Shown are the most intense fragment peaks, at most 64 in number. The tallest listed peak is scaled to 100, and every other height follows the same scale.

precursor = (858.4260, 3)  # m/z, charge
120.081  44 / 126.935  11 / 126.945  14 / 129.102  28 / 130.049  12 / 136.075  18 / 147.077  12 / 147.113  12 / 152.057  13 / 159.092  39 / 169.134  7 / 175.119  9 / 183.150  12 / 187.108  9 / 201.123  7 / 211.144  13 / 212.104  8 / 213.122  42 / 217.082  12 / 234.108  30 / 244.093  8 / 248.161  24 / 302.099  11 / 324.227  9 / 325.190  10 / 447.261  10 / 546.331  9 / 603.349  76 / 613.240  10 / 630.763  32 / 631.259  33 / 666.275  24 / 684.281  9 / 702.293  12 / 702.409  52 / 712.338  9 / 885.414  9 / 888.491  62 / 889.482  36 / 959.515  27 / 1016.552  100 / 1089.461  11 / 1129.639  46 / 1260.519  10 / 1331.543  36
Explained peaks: y1 147.113, y2 248.161, y5 546.331, y6 603.349, y7 702.409, y8 888.491, y9 959.515, y10 1016.552, y11 1129.639, b3 302.099, b6 631.259, b7 702.293, b10 1089.461, b12 1260.519, b13 1331.543, y1-H2O 129.102, b6-H2O 613.240, b7-H2O 684.281, int. ES 217.082, immonium W 159.092
Sequence: DGESELAC[+57.0215]QVNGAILGAWVGNLATK
Probability: 99%
Modified residues: carbamidomethylation on C8 | Molecular formula: C110H177N31O38S | Calculated mass: 2572.2592 Da | Mass error: -1.2 ppm | Matched intensity: 60% | Bonds covered: 15 of 24 | Order taken from the database: D1-E3, S4-L6, C8-V10, N11-G12, N21-A23

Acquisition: Cleaved with trypsin. Fragment ions were generated by HCD.